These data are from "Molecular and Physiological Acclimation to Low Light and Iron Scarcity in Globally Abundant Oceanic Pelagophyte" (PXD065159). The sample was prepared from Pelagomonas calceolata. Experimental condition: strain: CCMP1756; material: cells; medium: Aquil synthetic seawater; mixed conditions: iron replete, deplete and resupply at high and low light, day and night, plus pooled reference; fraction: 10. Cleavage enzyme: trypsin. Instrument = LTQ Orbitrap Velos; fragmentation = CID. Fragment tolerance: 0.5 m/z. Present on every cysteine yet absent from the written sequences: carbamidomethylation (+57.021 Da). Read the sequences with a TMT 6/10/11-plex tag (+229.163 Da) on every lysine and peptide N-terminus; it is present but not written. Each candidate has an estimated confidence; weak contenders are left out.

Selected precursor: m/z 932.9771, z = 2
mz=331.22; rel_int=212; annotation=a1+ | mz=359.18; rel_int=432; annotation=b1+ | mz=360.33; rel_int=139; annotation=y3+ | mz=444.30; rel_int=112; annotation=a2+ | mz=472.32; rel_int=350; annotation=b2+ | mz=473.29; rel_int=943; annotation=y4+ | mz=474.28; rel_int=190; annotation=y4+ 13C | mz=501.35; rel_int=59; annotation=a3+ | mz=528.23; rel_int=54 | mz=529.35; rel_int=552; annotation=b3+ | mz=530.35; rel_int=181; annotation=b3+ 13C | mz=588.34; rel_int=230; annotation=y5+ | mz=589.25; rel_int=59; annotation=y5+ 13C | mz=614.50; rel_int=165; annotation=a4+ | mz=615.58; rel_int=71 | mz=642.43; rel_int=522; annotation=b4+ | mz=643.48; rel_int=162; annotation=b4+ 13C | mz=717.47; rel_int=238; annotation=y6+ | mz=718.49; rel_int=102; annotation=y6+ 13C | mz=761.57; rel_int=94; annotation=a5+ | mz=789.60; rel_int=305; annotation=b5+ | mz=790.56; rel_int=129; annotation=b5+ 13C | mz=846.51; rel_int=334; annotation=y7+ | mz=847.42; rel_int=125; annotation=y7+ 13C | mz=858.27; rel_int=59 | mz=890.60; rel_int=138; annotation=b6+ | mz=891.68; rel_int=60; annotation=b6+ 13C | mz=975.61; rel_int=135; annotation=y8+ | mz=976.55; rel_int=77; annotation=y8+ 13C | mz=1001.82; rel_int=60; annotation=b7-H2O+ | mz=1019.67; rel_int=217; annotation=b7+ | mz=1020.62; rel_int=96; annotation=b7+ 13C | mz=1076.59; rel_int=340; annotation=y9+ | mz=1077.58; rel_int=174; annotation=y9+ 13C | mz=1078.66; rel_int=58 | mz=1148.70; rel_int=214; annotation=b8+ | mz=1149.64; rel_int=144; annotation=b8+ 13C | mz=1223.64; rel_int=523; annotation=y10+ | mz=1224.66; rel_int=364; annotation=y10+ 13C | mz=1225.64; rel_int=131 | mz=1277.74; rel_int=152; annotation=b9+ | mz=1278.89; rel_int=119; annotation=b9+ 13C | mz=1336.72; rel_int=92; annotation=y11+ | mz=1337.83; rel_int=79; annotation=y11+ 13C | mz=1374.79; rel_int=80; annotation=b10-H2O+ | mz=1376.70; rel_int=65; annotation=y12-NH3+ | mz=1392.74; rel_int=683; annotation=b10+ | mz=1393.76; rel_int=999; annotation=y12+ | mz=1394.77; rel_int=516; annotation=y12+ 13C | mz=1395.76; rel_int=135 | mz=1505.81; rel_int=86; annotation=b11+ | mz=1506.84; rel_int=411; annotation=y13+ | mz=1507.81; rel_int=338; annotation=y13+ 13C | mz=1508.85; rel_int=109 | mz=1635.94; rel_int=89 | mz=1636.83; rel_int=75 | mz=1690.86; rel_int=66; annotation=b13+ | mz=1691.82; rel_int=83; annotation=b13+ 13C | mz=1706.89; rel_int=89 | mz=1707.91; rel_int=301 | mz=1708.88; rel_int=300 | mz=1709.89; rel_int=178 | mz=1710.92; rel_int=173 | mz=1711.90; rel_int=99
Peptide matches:
1. EIGIFTEEEDIQGR, 0.99
Elemental formula: C78[13C]4H130N19[15N]O29
Theoretical neutral mass: 1863.9417 Da
Precursor error: -1.1 ppm
Source protein: P-type Ca(2+) transporter (PCAL00307_LOCUS8079, A0A7S3ZSM2)
Measured neutral mass: 1863.940 Da